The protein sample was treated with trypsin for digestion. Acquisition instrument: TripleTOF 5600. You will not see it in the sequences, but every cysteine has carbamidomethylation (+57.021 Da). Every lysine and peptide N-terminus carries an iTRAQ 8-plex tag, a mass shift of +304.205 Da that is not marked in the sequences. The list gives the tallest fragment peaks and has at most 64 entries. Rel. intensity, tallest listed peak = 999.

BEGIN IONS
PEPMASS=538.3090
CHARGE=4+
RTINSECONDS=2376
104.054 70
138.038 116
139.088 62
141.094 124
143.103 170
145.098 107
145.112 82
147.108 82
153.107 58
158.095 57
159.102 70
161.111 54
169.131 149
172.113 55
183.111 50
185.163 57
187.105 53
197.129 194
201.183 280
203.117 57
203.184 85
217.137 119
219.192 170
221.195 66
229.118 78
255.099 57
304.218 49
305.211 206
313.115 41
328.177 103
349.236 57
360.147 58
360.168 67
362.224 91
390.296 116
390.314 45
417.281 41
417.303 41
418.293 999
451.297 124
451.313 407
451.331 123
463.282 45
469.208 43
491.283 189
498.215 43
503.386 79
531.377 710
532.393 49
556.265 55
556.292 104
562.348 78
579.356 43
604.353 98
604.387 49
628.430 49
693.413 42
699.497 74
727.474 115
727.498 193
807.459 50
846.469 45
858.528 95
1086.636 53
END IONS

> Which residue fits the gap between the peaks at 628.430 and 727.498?
The peaks are 99.068 apart, matching valine (V) with residue mass 99.068.

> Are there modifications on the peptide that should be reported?
None to report.

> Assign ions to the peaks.
104.054 [Imm-M] | 169.131 [int PV-CO] | 197.129 [int PV] | 229.118 [int LD] | 305.211 [intact tag] | 390.296 [a1+] | 418.293 [b1+] | 451.313 [y1+] | 503.386 [a2+] | 531.377 [b2+] | 562.348 [y2-NH3+] | 628.430 [b3+] | 693.413 [y3+] | 699.497 [a4+] | 727.498 [b4+] | 807.459 [y4+] | 858.528 [b5+] | 1086.636 [b7+]

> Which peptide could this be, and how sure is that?
ILPVMLDVGTNNQK
Confidence in the match: 99%
Also possible: none

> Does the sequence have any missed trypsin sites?
No missed sites.

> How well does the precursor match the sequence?
The calculated m/z comes out at 538.3170, for an error of -14.9 ppm.

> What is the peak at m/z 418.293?
m/z 418.293 is assigned as b1+, that is, the first residue (I), charge 1+.

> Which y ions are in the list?
y1, y3 and y4.